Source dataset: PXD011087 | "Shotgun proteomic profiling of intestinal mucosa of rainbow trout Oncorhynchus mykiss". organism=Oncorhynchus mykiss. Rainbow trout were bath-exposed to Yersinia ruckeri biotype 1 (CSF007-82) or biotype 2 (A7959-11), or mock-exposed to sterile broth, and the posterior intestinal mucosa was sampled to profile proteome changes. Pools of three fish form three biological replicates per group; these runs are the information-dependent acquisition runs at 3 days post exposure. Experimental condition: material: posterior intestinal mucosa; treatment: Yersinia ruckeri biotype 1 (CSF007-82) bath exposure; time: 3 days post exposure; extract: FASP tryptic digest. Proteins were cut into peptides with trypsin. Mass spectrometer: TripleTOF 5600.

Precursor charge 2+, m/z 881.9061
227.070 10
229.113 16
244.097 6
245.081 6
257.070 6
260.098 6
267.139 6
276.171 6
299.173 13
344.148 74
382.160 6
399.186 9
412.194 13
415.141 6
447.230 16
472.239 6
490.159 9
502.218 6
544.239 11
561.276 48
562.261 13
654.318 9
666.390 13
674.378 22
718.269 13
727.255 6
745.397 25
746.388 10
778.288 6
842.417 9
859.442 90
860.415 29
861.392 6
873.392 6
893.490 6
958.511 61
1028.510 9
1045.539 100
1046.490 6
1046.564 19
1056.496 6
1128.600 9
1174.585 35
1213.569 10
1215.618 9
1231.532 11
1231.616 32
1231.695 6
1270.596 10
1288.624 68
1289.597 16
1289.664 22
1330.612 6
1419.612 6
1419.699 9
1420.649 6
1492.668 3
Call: VEDMGGESVNALNGNTR (99%)
Formula: C69H115N23O29S | Monoisotopic mass: 1761.7952 Da | Share of listed intensity explained: 63% | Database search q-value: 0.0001 | From protein: Cadherin 17, LI cadherin (liver-intestine) (LOC110535663, A0A8K9UYX7) | Neutral mass: 1761.798 Da | Order not shown by the fragments: V1-D3, A11-L12, G14-N15, T16-R17
Peak annotations:
y2: 276.171
y4: 447.230
y5: 561.276
y7: 745.397
y8: 859.442
y9: 958.511
y10: 1045.539
y11: 1174.585
y12: 1231.616
y13: 1288.624
b3: 344.148
b7: 718.269
y5-NH3: 544.239
y8-NH3: 842.417
y10-NH3: 1028.510
y12-H2O: 1213.569
y13-H2O: 1270.596
precursor-NH3^2: 873.392
int NAL: 299.173